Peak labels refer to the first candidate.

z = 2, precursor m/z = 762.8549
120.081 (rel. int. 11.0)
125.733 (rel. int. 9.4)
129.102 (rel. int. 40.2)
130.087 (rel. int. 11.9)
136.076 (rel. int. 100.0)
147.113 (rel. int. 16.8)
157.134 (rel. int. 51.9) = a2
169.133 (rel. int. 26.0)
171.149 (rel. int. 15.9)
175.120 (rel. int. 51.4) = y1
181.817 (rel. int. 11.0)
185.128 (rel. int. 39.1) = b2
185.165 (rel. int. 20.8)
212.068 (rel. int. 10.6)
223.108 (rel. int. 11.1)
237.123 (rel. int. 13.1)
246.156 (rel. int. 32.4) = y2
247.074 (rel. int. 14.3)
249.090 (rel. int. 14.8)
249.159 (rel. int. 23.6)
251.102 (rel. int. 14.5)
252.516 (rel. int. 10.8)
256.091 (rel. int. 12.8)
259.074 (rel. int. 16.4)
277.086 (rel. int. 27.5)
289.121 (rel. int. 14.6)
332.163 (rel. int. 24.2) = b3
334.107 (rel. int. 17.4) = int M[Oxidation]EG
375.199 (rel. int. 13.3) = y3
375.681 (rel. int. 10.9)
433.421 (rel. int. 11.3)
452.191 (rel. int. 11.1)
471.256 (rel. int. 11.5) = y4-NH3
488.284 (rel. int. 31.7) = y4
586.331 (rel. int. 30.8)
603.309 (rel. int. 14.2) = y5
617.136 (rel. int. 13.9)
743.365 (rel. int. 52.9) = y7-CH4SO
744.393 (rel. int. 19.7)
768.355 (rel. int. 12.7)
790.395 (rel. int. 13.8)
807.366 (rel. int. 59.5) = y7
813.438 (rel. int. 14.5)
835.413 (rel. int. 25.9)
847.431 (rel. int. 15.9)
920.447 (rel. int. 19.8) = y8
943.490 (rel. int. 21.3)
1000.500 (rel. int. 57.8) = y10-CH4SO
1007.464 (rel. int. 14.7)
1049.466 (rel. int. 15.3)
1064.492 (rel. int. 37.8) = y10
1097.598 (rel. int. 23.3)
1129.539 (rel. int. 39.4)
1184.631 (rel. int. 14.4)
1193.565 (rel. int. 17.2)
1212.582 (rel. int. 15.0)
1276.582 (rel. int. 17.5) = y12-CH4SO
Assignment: AIM[Oxidation]EGSLGM[Oxidation]DLEAR, probability 99%
Mods: oxidation on M3 and oxidation on M9; Chemical formula: C61H105N17O24S2; Theoretical neutral mass: 1523.6960 Da; Precursor mass error: -0.5 ppm; Cleavages seen: 10 of 13; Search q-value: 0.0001; Stretches of unproven order: A1-I2, G5-S6, G8-M9

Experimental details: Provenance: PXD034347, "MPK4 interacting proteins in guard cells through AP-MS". Sample from Arabidopsis thaliana. Sample conditions: treatment: bait: anti-FLAG immunoprecipitation; extract: anti-FLAG immunoprecipitate. Digestion of the proteins employed trypsin. Instrument used: Q Exactive. Fragmentation used: HCD.